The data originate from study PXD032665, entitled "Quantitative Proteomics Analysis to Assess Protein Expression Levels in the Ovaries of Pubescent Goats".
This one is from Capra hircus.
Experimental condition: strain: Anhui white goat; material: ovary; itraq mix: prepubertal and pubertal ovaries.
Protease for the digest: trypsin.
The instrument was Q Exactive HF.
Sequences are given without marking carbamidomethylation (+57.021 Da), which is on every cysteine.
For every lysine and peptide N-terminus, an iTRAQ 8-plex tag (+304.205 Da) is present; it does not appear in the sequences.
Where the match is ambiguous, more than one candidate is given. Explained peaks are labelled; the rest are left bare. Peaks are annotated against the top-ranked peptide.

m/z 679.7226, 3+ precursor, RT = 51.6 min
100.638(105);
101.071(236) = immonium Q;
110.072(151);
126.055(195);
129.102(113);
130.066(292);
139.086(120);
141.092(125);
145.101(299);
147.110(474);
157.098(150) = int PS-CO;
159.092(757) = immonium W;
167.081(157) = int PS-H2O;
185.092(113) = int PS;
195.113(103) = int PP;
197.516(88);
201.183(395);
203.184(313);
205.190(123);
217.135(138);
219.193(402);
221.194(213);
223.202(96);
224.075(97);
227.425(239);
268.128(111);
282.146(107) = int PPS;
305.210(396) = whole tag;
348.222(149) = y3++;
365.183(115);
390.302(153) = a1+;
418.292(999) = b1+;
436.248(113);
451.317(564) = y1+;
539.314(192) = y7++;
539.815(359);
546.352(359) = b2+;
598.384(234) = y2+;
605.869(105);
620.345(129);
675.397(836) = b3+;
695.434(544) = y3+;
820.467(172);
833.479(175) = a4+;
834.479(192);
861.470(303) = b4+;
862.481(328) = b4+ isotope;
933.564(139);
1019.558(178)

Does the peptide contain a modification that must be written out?
None to report.

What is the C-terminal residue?
Residue: lysine (K).

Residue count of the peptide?
12 residues long.

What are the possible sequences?
1) IQEWVPPSTPFK, probability 99%

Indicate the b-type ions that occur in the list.
b1, b2, b3 and b4.

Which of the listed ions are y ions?
y1, y2, y3 and y7.

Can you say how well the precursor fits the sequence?
The calculated m/z is 679.7258, so the error is -4.7 ppm.